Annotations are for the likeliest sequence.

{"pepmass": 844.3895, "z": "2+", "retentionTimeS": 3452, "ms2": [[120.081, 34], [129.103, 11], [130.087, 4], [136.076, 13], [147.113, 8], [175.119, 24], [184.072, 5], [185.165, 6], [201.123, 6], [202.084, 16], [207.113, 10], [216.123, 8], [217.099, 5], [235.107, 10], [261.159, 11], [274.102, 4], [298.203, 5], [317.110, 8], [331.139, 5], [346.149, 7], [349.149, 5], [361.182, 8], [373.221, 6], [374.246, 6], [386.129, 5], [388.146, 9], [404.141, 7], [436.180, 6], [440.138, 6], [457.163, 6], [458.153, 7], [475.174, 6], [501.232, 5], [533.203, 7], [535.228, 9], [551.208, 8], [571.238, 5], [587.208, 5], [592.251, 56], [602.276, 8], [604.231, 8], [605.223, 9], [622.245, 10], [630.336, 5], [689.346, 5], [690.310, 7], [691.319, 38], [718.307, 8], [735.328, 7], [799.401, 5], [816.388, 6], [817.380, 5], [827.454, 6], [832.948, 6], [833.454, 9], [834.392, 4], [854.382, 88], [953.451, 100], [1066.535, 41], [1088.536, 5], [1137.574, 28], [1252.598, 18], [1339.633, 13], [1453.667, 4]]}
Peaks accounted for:
  175.119 y1 +R
  361.182 y3 +GE
  535.228 y4 +C[+71.0371]
  592.251 y5 +G
  691.319 y6 +V
  854.382 y7 +Y
  953.451 y8 +V
  1066.535 y9 +I
  1137.574 y10 +A
  1252.598 y11 +D
  1339.633 y12 +S
  1453.667 y13 +N
  235.107 b2 +FS
  349.149 b3 +N
  436.180 b4 +S
  551.208 b5 +D
  622.245 b6 +A
  735.328 b7 +I
  834.392 b8 +V
  217.099 b2-18
  331.139 b3-18
  533.203 b5-18
  604.231 b6-18
  605.223 b6-17
  718.307 b7-17
  816.388 b8-18
  817.380 b8-17
  207.113 a2
  184.072 internal SN-18
  202.084 internal SN
  274.102 internal SDA
  317.110 internal NSD
  388.146 internal NSDA
  404.141 internal SNSD
  120.081 immonium F
  136.076 immonium Y
Candidate: FSNSDAIVYVGC[+71.0371]GER, 0.90
Modifications: propionamide on C12; Chemical formula: C72H110N20O25S; Theoretical neutral mass: 1686.7672 Da; Precursor error: -1.6 ppm; Bonds covered: 12 of 14; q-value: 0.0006; Measured neutral mass: 1686.764 Da; Residues whose order the peaks leave open: F1-S2, G13-E14

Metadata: The sample was prepared from Ectocarpus siliculosus. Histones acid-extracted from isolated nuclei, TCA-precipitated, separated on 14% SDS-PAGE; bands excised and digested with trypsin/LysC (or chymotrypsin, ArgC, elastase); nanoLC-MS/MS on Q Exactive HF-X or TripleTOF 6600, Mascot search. Sample details: strain: Ec32; material: histones from isolated nuclei; extract: acid-extracted histones, SDS-PAGE gel band, protease digest. Protease used: trypsin. For these measurements the instrument was Q Exactive HF-X and fragmentation was done by HCD.